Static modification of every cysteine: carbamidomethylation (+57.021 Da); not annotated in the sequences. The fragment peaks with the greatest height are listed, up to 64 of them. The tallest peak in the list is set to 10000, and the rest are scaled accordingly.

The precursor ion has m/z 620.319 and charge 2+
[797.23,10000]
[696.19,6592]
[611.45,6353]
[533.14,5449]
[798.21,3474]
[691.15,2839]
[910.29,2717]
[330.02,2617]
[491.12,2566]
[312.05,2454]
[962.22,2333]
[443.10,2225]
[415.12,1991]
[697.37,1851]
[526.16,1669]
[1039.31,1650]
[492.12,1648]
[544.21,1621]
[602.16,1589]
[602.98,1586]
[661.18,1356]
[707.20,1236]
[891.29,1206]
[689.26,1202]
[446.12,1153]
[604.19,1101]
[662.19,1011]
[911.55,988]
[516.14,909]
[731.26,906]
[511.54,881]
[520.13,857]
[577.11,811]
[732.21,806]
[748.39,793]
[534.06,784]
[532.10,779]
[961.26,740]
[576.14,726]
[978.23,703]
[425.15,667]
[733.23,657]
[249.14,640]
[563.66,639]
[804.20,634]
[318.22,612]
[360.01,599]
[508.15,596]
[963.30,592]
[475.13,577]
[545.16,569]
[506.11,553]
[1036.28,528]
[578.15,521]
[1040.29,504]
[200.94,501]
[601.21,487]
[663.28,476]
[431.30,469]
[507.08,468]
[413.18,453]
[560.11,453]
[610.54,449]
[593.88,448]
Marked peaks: 200.94 -> b2 | 312.05 -> b3-H2O | 330.02 -> b3 | 415.12 -> a4 | 425.15 -> b4-H2O | 443.10 -> b4 | 446.12 -> y4 | 516.14 -> y5-NH3 or a5 | 520.13 -> y9(2+) | 526.16 -> b5-H2O | 533.14 -> y5 | 534.06 -> y5 13C | 544.21 -> b5 | 545.16 -> b5 13C | 563.66 -> y10(2+) | 611.45 -> precursor-H2O(2+) | 689.26 -> b6-H2O | 696.19 -> y6 | 697.37 -> y6 13C | 707.20 -> b6 | 797.23 -> y7 | 798.21 -> y7 13C | 910.29 -> y8 | 1036.28 -> b9 | 1039.31 -> y9 | 1040.29 -> y9 13C
Peptide matches:
1. LSEITYSQNGK (firm)
Modified residues: none | Calculated mass: 1238.6143 Da | Intensity explained: 63% | Bonds covered: 8 of 10 | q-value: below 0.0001 | Protein: Outer-membrane lipoprotein LolB (lolB, P61321)

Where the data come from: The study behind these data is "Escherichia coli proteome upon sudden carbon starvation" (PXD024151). Sampled organism(s): Escherichia coli. Sample conditions: material: cells. Proteins were proteolysed with trypsin. The fragmentation method was CID, and the measurements were made on LTQ Orbitrap Elite. Expect fragment mass errors of up to 0.5 m/z.